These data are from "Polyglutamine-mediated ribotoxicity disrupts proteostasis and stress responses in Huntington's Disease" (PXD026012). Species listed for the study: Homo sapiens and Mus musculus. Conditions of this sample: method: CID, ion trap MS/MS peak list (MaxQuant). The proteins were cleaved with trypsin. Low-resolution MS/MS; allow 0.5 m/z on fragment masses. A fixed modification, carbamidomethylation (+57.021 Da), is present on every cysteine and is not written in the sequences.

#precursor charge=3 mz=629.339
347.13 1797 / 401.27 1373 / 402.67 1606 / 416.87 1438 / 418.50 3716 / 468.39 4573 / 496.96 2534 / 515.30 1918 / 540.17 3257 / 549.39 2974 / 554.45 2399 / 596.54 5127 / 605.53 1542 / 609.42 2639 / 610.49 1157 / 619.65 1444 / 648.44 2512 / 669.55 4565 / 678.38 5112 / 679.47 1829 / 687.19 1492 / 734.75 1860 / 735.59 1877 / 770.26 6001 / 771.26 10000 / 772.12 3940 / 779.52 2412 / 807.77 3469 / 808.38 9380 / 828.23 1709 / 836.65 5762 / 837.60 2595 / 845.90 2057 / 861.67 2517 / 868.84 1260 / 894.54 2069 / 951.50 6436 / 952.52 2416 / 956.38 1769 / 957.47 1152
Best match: [Carbamyl]-LNRLPAAGVGDMVMATVK 0.65
Observed mass: 1884.995 Da
What each peak is: 401.27 -> y(4)-NH3 | 418.50 -> y(4) | 468.39 -> b(9)^2+ | 496.96 -> b(10)^2+ | 549.39 -> y(5) | 554.45 -> y(11)^2+ or b(11)^2+ | 609.42 -> a(5) | 648.44 -> y(6) | 669.55 -> b(13)^2+ | 770.26 -> b(15)^2+ | 779.52 -> y(7) or b(7) | 808.38 -> y(16)^2+ | 836.65 -> b(8) | 837.60 -> b(8) iso1 | 861.67 -> b(17)-H2O^2+ | 894.54 -> y(8) | 951.50 -> y(9) | 952.52 -> y(9) iso1